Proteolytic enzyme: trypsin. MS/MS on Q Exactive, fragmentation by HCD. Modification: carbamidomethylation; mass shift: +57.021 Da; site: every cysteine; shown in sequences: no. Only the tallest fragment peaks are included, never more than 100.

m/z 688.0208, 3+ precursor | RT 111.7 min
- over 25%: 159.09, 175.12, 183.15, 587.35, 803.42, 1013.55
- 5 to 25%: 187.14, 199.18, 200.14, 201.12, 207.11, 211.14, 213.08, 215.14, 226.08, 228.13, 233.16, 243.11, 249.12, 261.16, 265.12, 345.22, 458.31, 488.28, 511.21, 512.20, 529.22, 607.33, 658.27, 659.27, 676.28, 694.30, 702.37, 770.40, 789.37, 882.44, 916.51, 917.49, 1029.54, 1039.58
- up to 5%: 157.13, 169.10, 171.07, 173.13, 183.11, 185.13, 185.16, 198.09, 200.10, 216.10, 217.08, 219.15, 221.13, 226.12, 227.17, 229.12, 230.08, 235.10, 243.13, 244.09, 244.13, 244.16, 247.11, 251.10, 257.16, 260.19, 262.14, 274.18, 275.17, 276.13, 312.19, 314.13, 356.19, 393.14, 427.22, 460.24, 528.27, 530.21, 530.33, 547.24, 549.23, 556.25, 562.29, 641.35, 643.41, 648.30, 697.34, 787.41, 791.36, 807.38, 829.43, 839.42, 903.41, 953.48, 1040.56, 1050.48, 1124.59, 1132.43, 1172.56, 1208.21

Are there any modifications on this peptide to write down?
Modifications to report: none.

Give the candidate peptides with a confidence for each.
  QSTETFINQPITDELAVR, 99%

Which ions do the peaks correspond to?
int(LA-CO) (157.13), y1+ (175.12), int(PI-CO) (183.15), int(LA) (185.13), int(IT-CO) (187.14), b2-H2O+ (198.09), int(IN-CO) (200.14), int(PI) (211.14), int(IT) (215.14), b2+ (216.10), int(TD) (217.08), int(TF-CO) (221.13), int(QP) (226.12), int(IN) (228.13), int(FI-CO) (233.16), int(NQ) (243.11), int(EL) (243.13), int(TF) (249.12), y2-NH3+ (257.16), int(FI) (261.16), y2+ (274.18), int(PIT) (312.19), y3+ (345.22), int(INQ) (356.19), int(PITD) (427.22), y4+ (458.31), b5-H2O+ (529.22), b5+ (547.24), y5+ (587.35), b6-H2O+ (676.28), b6+ (694.30), y6+ (702.37), b7-H2O+ (789.37), y7+ (803.42), b7+ (807.38), b8-H2O+ (903.41), y8+ (916.51), y9+ (1013.55), y10-NH3+ (1124.59)

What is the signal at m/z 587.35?
m/z 587.35 corresponds to y5+, i.e. the last 5 residues (ELAVR), charge 1+.

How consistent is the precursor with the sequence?
The theoretical value, m/z 688.0199, yields a relative error of +1.3 ppm.